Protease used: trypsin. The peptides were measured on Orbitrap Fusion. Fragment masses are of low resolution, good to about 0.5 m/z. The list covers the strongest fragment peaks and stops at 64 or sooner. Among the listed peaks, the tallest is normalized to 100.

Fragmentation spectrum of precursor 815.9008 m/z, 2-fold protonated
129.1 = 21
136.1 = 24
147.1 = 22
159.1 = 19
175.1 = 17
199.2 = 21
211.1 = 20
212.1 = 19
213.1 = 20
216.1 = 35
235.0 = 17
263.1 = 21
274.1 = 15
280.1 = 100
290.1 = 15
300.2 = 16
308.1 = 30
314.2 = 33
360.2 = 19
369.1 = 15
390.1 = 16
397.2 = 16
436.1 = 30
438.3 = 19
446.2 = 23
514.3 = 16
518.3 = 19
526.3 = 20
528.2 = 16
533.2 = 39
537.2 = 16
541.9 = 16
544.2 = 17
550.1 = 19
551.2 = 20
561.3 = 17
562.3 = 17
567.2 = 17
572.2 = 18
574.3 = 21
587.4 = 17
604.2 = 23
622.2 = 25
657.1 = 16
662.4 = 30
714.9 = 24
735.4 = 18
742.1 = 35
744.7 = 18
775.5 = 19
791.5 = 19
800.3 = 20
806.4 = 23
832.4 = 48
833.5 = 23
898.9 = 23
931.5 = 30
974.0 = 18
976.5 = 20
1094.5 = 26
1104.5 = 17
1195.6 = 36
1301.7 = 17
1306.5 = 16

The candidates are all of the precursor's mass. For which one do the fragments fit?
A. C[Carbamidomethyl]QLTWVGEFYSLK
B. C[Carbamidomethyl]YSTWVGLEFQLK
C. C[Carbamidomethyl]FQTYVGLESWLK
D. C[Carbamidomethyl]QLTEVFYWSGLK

C. b and y ions matched: 3 for A, 1 for B, 12 for C and 1 for D.

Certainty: 99%
Interpreted peaks:
129.1  y(1)-H2O+
136.1  Imm-Y
147.1  y(1)+
159.1  Imm-W
280.1  a(2)+
290.1  b(2)-H2O+
308.1  b(2)+
436.1  b(3)+
446.2  y(3)+
533.2  y(4)+
537.2  b(4)+
662.4  y(5)+
775.5  y(6)+
832.4  y(7)+
833.5  y(7)+ 13C
931.5  y(8)+
1094.5  y(9)+
1195.6  y(10)+